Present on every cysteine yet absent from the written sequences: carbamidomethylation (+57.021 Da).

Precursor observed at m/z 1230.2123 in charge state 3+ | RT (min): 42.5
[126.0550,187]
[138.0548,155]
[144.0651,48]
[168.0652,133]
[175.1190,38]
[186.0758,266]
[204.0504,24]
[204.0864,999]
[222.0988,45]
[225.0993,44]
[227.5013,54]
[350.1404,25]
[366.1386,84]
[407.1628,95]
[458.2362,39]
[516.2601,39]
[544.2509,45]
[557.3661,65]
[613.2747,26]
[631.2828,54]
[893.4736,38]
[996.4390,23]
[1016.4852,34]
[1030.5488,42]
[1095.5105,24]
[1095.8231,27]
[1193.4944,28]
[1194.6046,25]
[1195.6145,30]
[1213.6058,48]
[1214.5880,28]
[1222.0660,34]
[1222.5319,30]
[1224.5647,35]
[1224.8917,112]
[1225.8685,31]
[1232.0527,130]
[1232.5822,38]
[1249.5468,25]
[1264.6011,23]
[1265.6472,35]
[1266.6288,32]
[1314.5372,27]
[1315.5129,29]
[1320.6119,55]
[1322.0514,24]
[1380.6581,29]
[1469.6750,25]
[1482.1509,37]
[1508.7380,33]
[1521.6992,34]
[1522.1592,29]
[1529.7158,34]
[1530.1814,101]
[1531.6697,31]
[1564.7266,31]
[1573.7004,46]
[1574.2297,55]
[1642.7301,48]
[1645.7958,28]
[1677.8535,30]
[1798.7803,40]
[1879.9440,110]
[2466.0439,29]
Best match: unknown

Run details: The origin of the sample is Bos taurus. The digestion used trypsin. Data were collected with HCD fragmentation on Q Exactive HF.